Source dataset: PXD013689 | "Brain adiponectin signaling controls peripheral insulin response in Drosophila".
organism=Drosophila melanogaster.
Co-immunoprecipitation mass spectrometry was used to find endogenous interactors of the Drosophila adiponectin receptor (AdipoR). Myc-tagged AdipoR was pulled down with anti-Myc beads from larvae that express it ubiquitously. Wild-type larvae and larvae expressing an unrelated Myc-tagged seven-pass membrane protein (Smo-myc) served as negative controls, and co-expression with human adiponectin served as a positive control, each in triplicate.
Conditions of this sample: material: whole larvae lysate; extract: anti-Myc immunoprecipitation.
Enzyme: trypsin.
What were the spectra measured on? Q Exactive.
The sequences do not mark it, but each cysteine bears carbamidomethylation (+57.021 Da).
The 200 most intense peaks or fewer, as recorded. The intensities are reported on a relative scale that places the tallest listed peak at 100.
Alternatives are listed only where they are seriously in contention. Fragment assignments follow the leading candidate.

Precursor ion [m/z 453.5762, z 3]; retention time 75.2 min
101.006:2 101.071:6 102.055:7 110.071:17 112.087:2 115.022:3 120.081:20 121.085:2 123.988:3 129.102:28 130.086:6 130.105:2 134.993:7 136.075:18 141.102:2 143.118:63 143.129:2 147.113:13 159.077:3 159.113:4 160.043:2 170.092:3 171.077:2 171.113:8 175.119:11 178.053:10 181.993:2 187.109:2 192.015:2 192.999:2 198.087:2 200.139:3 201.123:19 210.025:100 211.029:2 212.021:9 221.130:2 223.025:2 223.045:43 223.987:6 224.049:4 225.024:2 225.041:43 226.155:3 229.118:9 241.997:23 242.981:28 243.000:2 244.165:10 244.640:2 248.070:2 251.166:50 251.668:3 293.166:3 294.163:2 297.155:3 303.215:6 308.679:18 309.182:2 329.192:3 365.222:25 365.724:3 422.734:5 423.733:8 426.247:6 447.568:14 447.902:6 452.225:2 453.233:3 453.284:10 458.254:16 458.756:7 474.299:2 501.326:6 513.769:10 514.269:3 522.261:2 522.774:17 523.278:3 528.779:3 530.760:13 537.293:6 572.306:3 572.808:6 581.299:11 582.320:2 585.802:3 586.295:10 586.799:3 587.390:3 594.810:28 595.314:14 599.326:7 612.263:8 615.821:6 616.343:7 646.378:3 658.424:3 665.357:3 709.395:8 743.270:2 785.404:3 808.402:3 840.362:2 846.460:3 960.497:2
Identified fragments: 147.113 [y1 +K] | 303.215 [y2 +R] | 581.299 [y4 +YD] | 709.395 [y5 +K] | 846.460 [y6 +H] | 423.733 [y6 2+] | 960.497 [y7 +N] | 537.293 [y8 2+ +I] | 594.810 [y9 2+ +D] | 171.113 [b2 +GI] | 129.102 [y1-H2O] | 130.086 [y1-NH3] | 528.779 [y8-NH3 2+] | 585.802 [y9-H2O 2+] | 586.295 [y9-NH3 2+] | 143.118 [a2] | 447.568 [precursor-H2O 3+] | 110.071 [imm. H] | 112.087 [imm. R-NH3] | 136.075 [imm. Y] | 130.105 [y1-H2O isotope] | 447.902 [precursor-H2O 3+ isotope] | 586.799 [y9-NH3 2+ isotope] | 595.314 [y9 2+ isotope]
Suggested sequence: GIDINHKYDRK (99%)
Mods: none
Formula: C59H95N19O18
Calculated mass: 1357.7102 Da
Mass error: -2.6 ppm
Backbone bonds with an ion: 8 of 10
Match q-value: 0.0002
Protein: Large ribosomal subunit protein eL18 (RpL18, Q9VS34)
Residues: 2-12
Precursor neutral mass: 1357.707 Da
Residues the ladder does not order: G1-I2, Y8-D9